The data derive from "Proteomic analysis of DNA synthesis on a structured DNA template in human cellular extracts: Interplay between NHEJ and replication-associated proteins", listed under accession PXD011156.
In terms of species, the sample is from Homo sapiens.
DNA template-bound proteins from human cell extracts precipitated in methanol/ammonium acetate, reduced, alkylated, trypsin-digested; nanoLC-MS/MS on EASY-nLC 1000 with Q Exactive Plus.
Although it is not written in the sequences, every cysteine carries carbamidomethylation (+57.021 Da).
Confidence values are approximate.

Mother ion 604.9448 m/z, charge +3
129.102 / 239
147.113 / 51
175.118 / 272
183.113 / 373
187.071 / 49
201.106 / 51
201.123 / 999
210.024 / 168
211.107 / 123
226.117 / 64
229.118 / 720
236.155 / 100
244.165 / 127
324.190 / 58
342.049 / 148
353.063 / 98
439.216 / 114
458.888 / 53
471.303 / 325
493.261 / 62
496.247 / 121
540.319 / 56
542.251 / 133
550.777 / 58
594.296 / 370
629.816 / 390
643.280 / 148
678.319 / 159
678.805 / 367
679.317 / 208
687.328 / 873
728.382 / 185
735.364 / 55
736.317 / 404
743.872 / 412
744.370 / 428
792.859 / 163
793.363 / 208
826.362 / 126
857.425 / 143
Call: EVIDASDKEGMS[+79.9663]PAKR (high)
Theoretical neutral mass: 1811.8125 Da; Error: +0.1 ppm; Intensity explained: 81%; Cleavages seen: 8 of 15; Neutral mass: 1811.813 Da; Order taken from the database: E1-V2, S6-D7, K8-E9, G10-S12, P13-K15
Interpreted peaks: 175.12 -> y1 +R | 471.30 -> y4 +PAK | 236.16 -> y4²⁺ | 826.36 -> y7 +GMS[+79.9663] | 542.25 -> y9²⁺ +KE | 643.28 -> y11²⁺ +SD | 678.81 -> y12²⁺ +A | 736.32 -> y13²⁺ +D | 792.86 -> y14²⁺ +I | 229.12 -> b2 +EV | 540.32 -> y5-H3PO4 | 728.38 -> y7-H3PO4 | 857.43 -> y8-H3PO4 | 493.26 -> y9-H3PO4²⁺ | 550.78 -> y10-H3PO4²⁺ | 594.30 -> y11-H3PO4²⁺ | 629.82 -> y12-H3PO4²⁺ | 687.33 -> y13-H3PO4²⁺ | 743.87 -> y14-H3PO4²⁺ | 211.11 -> b2-H2O | 324.19 -> b3-H2O | 439.22 -> b4-H2O | 201.12 -> a2 | 187.07 -> internal DA | 679.32 -> y12²⁺ isotope | 744.37 -> y14-H3PO4²⁺ isotope | 793.36 -> y14²⁺ isotope